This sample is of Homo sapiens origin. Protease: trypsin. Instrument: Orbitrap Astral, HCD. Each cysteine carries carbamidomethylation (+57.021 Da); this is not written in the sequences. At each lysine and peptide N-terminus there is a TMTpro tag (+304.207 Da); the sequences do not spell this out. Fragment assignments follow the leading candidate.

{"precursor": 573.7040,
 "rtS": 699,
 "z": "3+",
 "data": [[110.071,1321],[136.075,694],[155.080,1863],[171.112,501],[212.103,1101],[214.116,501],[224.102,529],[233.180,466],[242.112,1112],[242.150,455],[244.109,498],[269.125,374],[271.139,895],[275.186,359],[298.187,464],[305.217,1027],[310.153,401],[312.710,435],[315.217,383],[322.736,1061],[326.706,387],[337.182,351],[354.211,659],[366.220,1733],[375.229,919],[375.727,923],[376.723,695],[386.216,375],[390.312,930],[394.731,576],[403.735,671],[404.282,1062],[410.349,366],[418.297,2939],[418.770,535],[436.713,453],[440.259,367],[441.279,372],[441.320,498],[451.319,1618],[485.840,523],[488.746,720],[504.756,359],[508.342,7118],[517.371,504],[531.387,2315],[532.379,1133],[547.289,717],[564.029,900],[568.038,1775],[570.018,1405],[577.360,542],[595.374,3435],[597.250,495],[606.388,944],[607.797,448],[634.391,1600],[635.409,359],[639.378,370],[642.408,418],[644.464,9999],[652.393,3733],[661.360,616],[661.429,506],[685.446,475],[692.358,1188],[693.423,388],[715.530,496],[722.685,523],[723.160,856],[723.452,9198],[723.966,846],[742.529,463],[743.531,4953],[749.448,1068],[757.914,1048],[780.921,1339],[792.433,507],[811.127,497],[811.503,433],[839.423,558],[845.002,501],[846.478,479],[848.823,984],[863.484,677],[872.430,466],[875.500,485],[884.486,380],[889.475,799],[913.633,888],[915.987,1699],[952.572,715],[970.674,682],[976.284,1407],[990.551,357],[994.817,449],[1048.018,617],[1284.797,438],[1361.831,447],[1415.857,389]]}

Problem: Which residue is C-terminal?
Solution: K = lysine.

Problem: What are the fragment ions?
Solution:
155.080 internal GP
171.112 internal IG
212.103 internal GGP
224.102 internal PGS-H2O
242.112 internal PGS
269.125 internal GGPG
298.187 y3(2+)
326.706 y4(2+)
366.220 y5-H2O(2+)
375.229 y5(2+)
394.731 y6-H2O(2+)
403.735 y6(2+)
418.297 b1
451.319 y1
508.342 y2
531.387 b2
568.038 precursor-NH3(3+)
577.360 y3-H2O
595.374 y3
634.391 y4-H2O
642.408 y11-H2O(2+)
644.464 b3
652.393 y4
743.531 b4
749.448 y5
846.478 y7-NH3
863.484 y7
913.633 b6
970.674 b7
1284.797 y11-NH3

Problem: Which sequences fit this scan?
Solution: IILVIGGPGSGK
Estimated probability: 0.99